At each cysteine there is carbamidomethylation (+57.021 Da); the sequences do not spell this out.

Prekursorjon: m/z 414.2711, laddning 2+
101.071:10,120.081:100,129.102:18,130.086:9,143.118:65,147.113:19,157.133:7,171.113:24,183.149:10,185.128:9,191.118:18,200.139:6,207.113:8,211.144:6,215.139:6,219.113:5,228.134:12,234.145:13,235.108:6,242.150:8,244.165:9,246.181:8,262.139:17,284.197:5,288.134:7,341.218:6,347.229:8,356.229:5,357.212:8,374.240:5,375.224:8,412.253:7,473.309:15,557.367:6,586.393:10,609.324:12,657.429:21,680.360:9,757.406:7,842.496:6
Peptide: GLALVQVK - confident, 99%
Modified residues: none | Formula: C38H70N10O10 | Calculated mass: 826.5276 Da | Matched intensity: 45% | Source protein: Ras-responsive element-binding protein 1 (RREB1, Q92766) | Residues: 906-913 | Species: Homo sapiens | Observed mass: 826.528 Da | Order taken from the database: G1-L2
Matched peaks: {"101.071": "Imm-Q", "129.102": "y1-H2O", "130.086": "y1-NH3", "143.118": "a2", "147.113": "y1", "171.113": "b2", "242.150": "b3", "246.181": "y2", "284.197": "internal ALV", "341.218": "internal LVQ", "356.229": "y3-H2O", "357.212": "y3-NH3", "374.240": "y3", "412.253": "internal ALVQ", "473.309": "y4", "586.393": "y5", "657.429": "y6"}

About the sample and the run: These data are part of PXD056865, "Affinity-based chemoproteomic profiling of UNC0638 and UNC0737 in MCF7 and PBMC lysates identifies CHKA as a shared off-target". The sample is from Homo sapiens. Affinity-based chemoproteomics was used to find protein targets of the G9a/GLP inhibitor UNC0638 and its inactive control UNC0737. A biotinylated UNC0638 analogue on streptavidin beads enriched binders from MCF7 or PBMC lysates pre-incubated with DMSO, UNC0638 or UNC0737 as competitors. Sample conditions: strain: MCF7; material: whole cell lysate; extract: affinity pull-down on immobilised UNC0965 (biotinylated UNC0638). The protein sample was treated with trypsin for digestion. Recorded on Q Exactive. Charge deconvolution was applied to those fragments whose charge was readable.